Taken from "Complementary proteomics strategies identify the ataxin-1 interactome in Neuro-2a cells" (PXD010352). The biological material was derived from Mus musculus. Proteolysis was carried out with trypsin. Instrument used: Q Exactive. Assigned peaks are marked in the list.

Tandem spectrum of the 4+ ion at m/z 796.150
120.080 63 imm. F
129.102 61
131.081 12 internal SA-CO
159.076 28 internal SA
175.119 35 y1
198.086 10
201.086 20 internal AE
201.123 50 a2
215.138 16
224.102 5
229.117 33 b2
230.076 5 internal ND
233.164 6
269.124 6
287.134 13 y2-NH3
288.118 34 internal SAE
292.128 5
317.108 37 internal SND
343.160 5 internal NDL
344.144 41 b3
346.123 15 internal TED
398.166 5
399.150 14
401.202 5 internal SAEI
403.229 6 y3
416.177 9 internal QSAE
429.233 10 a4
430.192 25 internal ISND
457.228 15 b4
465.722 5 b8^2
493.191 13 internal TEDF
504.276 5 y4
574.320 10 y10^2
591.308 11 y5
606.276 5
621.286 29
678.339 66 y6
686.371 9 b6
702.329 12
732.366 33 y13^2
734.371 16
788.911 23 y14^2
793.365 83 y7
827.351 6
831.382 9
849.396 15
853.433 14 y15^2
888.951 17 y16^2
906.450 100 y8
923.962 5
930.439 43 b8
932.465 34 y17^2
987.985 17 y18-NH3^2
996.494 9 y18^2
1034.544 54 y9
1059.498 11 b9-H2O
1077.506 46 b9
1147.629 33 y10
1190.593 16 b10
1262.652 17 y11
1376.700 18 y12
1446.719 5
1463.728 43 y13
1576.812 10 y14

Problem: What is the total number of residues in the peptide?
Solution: The peptide has 28 residues.

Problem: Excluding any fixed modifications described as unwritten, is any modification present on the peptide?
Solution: Nope.

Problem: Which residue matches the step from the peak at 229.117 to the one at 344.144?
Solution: Spacing 115.027 -> aspartate (D), residue mass 115.027.

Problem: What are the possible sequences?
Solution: VEDLKTEDFIQSAEISNDLKIDSSTVER (very high)

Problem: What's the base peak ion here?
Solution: Assignment for m/z 906.450: y8, i.e. the last 8 residues (IDSSTVER), charge 1+.

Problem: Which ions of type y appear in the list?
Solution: y1, y3, y4, y5, y6, y7, y8, y9, y10, y11, y12, y13, y14, y15, y16, y17 and y18.

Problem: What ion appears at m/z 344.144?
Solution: Assignment for m/z 344.144: b3, i.e. the first 3 residues (VED), charge 1+.

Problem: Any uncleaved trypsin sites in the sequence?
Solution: 2, located after K5 and K20.